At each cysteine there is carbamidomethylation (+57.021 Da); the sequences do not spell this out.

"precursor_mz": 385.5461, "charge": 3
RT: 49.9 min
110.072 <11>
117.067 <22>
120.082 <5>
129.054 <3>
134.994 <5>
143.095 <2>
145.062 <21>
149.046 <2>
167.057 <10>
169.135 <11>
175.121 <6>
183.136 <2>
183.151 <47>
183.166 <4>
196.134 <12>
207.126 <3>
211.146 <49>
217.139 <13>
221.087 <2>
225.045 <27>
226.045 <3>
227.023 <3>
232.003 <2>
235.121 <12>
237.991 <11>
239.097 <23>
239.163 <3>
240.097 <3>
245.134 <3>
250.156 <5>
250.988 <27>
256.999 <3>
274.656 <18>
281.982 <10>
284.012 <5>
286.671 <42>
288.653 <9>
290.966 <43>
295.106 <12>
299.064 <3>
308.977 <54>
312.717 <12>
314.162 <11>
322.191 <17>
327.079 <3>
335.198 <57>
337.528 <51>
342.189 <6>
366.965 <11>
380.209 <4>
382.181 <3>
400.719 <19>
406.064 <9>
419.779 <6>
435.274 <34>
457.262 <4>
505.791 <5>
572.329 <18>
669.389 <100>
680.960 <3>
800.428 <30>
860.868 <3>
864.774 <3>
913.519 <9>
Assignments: y1 at 175.121; y2 at 322.191; y3 at 435.274; y4 at 572.329; y4++ at 286.671; y5 at 669.389; y5++ at 335.198; y6 at 800.428; y6++ at 400.719; y7 at 913.519; y7++ at 457.262; y8++ at 505.791; y8+++ at 337.528; b2 at 145.062; a2 at 117.067; internal PL-CO at 183.151; internal PH-CO at 207.126; internal PL at 211.146; internal LM-CO at 217.139; internal PH at 235.121; internal LM at 245.134; internal PLM at 342.189; imm H at 110.072; imm F at 120.082
Sequence: GSPLMPHLFR
Match confidence: 0.99
Runners-up: none close
Mods: none
Chemical formula: C53H83N15O12S
Monoisotopic mass: 1153.6066 Da
Precursor error: +8.5 ppm
Share of listed intensity explained: 60%
Protein: Oxidized low-density lipoprotein receptor 1 (OLR1, P78380)
Location: 220-229
Observed mass: 1153.616 Da
Stretches of unproven order: G1-S2

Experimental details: Source species: Homo sapiens. Fragmentation | HCD.